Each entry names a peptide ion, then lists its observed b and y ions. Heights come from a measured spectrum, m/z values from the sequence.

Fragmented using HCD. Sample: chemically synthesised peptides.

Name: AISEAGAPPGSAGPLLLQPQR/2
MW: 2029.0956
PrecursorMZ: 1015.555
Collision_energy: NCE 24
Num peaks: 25
400.230 13 y3
401.203 1 b4
472.240 2 b5
528.289 5 y4
529.262 3 b6
600.299 17 b7
641.373 4 y5
697.352 2 b8
715.909 100 y14 2+
751.428 3 y15 2+
754.457 1 y6
779.939 2 y16 2+
815.457 1 y17 2+
964.594 2 y8
1009.495 1 b12
1021.615 4 y9
1092.652 3 y10
1179.684 1 y11
1236.706 1 y12
1333.759 6 y13
1430.811 45 y14
1501.849 1 y15
1502.821 2 b17
1558.870 3 y16
1630.880 2 b18

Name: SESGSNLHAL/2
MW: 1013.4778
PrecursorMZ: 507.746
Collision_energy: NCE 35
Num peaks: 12
132.102 7 y1
203.139 7 y2
217.082 100 b2
304.114 5 b3
327.682 1 y6 2+
340.198 79 y3
442.199 8 b9 2+
453.282 13 y4
567.325 9 y5
654.357 11 y6
711.378 21 y7
798.410 53 y8

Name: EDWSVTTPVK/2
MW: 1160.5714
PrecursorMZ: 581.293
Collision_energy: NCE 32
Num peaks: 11
147.113 19 y1
245.077 14 b2
246.181 3 y2
343.234 92 y3
431.156 3 b3
444.282 26 y4
545.329 62 y5
644.398 48 y6
731.430 100 y7
917.509 30 y8
1032.536 7 y9

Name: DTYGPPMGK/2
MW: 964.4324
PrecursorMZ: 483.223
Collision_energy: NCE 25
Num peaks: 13
147.113 2 y1
204.134 6 y2
217.082 34 b2
265.144 7 y5 2+
335.175 1 y3
375.186 30 y7 2+
380.145 2 b3
425.710 2 y8 2+
432.228 6 y4
437.167 7 b4
529.280 53 y5
586.302 100 y6
749.365 93 y7

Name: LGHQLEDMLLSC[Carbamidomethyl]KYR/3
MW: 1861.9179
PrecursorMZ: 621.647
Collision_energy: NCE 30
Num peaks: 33
171.113 1 b2
175.119 8 y1
308.172 19 b3
313.658 5 y4 2+
338.182 9 y2
357.174 18 y5 2+
397.196 11 b7 2+
413.716 18 y6 2+
436.230 11 b4
462.716 9 b8 2+
466.277 9 y3
470.258 6 y7 2+
519.258 4 b9 2+
535.778 13 y8 2+
549.314 6 b5
593.291 7 y9 2+
626.308 25 y4
657.813 11 y10 2+
678.357 4 b6
713.340 100 y5
714.355 47 y11 2+
778.384 23 y12 2+
793.384 23 b7
826.424 66 y6
846.913 5 y13 2+
875.424 5 y14 2+
924.424 43 b8
939.508 17 y7
1037.508 20 b9
1070.549 3 y8
1150.593 2 b10
1185.575 5 y9
1314.618 2 y10

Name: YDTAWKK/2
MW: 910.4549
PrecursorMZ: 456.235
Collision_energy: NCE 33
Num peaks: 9
147.113 43 y1
275.208 74 y2
279.098 61 b2
317.190 9 y5 2+
380.145 13 b3
461.287 52 y3
532.324 35 y4
633.372 96 y5
748.399 100 y6

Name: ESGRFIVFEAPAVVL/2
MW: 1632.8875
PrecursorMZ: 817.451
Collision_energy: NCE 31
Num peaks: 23
132.102 3 y1
217.082 1 b2
231.170 42 y2
330.239 3 y3
395.216 1 b7 2+
430.204 3 b4
468.751 6 b8 2+
498.329 26 y5
533.272 29 b9 2+
568.790 47 b10 2+
569.366 3 y6
577.273 3 b5
617.317 32 b11 2+
652.835 26 b12 2+
690.357 12 b6
702.370 7 b13 2+
751.904 1 b14 2+
789.425 28 b7
936.494 15 b8
1065.536 44 b9
1136.573 100 b10
1304.663 31 b12
1403.732 24 b13

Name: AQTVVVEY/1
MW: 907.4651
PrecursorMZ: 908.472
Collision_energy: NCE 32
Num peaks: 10
182.081 6 y1
200.103 80 b2
301.151 100 b3
311.124 11 y2
400.219 74 b4
410.192 6 y3
499.287 50 b5
598.356 7 b6
709.377 6 y6
727.398 11 b7

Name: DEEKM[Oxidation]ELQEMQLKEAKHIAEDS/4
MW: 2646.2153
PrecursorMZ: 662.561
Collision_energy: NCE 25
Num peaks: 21
106.050 45 y1
221.077 27 y2
245.077 45 b2
389.650 27 b6 2+
446.192 18 b7 2+
510.221 27 b8 2+
574.742 9 b9 2+
623.984 18 y16 3+
684.859 18 y12 2+
743.029 18 b18 3+
750.380 45 y13 2+
758.708 18 y19 3+
766.708 36 b19 3+
778.292 73 b6
801.723 64 y20 3+
809.723 45 b20 3+
814.901 82 y14 2+
848.065 73 b21 3+
870.432 45 y8
878.930 100 y15 2+
891.376 18 b7

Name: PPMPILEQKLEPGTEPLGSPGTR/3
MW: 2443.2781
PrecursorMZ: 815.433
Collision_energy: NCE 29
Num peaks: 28
195.113 7 b2
326.153 21 b3
392.719 17 y8 2+
430.241 14 y4
517.273 7 y5
536.290 10 b5
584.801 83 y12 2+
638.852 45 b11 2+
649.374 14 b6
687.378 10 y7
766.413 10 b14 2+
778.417 21 b7
784.431 100 y8
830.934 24 b15 2+
906.475 21 b8
913.474 17 y9
955.005 3 y18 2+
1014.521 7 y10
1034.570 14 b9
1060.073 28 y20 2+
1071.543 10 y11
1125.594 7 y21 2+
1147.654 7 b10
1168.596 97 y12
1174.120 7 y22 2+
1276.697 34 b11
1297.638 17 y13
1410.722 7 y14

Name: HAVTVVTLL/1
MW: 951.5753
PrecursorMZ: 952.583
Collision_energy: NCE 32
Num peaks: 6
209.103 100 b2
308.172 77 b3
409.219 57 b4
508.288 95 b5
607.356 74 b6
708.404 39 b7

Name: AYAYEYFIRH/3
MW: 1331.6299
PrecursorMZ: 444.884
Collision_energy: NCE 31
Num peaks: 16
156.077 34 y1
235.108 100 b2
286.669 4 y4 2+
306.145 6 b3
312.178 23 y2
368.200 12 y5 2+
425.262 34 y3
432.722 12 y6 2+
514.253 21 y7 2+
549.772 23 y8 2+
572.330 58 y4
631.304 2 y9 2+
735.394 88 y5
864.436 73 y6
1027.500 13 y7
1098.537 3 y8

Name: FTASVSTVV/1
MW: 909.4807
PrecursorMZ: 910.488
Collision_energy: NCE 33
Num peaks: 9
217.155 16 y2
249.123 100 b2
318.202 2 y3
320.160 24 b3
407.193 67 b4
506.261 31 b5
593.293 9 b6
694.341 7 b7
793.409 2 b8